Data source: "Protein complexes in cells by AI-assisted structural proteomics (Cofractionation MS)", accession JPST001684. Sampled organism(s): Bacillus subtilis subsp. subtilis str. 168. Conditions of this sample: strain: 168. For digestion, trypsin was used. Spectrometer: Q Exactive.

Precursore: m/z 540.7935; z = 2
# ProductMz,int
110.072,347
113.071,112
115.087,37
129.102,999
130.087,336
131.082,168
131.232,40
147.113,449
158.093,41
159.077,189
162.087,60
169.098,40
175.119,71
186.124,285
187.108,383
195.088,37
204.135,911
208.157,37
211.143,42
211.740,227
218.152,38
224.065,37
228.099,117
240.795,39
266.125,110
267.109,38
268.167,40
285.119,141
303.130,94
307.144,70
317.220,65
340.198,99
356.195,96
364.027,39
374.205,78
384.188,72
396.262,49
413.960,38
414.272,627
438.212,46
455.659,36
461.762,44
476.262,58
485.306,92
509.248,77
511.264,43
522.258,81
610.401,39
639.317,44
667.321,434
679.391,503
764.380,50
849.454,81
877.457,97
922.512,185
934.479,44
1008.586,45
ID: GTSGVHGAPLGK [secure, 99%]
Modifications: none
Chemical formula: C46H77N15O15
Precursor mass error: +0.1 ppm
Protein: Transketolase (tkt, P45694)
Species: Bacillus subtilis
Observed mass: 1079.572 Da
Peak assignments: 129.10 (y1-H2O), 204.14 (y2), 414.27 (y4), 679.39 (y7), 147.11 (y1), 667.32 (b8), 187.11 (y2-NH3), 110.07 (immonium H), 130.09 (y1-NH3), 186.12 (y2-H2O), 159.08 (b2), 922.51 (y10), 131.08 (a2), 285.12 (b4-H2O), 228.10 (b3-H2O), 266.13 (internal-HGA), 340.20 (y7^2), 877.46 (b10), 303.13 (b4), 485.31 (y5), 849.45 (a10), 384.19 (b5-H2O), 317.22 (y3), 764.38 (b9), 396.26 (y4-H2O), 934.48 (b11), 461.76 (y10^2), 211.14 (internal-PL), 268.17 (internal-PLG), 169.10 (internal-AP), 195.09 (internal-HG)